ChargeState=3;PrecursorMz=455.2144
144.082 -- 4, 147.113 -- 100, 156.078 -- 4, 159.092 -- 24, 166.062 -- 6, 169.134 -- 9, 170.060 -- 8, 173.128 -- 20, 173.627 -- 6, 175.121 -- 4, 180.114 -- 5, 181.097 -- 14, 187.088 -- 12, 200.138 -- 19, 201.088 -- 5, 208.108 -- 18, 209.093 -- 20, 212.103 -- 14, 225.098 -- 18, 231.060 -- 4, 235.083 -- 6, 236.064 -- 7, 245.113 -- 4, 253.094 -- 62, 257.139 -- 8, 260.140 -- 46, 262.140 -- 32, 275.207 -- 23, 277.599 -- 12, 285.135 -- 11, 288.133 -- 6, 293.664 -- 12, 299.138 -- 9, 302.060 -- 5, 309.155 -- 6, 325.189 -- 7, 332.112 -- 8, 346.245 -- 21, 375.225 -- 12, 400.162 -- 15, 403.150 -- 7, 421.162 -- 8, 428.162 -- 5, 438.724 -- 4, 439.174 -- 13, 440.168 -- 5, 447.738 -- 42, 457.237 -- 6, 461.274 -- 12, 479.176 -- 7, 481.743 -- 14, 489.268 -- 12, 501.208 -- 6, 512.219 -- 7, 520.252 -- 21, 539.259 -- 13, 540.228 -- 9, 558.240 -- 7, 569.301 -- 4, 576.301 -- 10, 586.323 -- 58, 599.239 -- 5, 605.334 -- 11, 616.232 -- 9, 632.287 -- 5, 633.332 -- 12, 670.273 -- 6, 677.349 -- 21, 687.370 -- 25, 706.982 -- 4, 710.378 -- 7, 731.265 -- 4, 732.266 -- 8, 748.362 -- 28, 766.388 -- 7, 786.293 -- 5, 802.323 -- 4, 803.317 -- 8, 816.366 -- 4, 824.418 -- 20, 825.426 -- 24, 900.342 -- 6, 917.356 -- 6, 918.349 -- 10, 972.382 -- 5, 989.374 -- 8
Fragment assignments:
147.11 y1
260.14 a2
159.09 W immonium
275.21 y2
346.25 y3
677.35 y6
824.42 y7
400.16 internal DHF
439.17 internal WDH
461.27 y4
576.30 y5
540.23 b4
332.11 internal TDD
403.15 internal TDDA
479.18 internal FTDD
173.63 y3(2+)
288.13 b2
501.21 internal DHFT
Candidates, best first:
- TWDHFTDDAKK	confident, 99%
Chemical formula: C61H86N16O20; Monoisotopic mass: 1362.6204 Da; Mass error: +0.7 ppm; Explained intensity: 31%; Bond coverage: 8 of 10; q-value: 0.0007; Taxon: Bombyx mori; Order taken from the database: T1-W2, D3-H4

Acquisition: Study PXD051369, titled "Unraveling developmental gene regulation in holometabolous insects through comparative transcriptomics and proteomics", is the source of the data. Source species: Bombyx mori. Sample details: material: whole animal; time: egg, freshly laid (white); stage: egg. The peptides come from proteins digested with trypsin. Acquisition details: instrument Orbitrap Exploris 480, fragmentation HCD.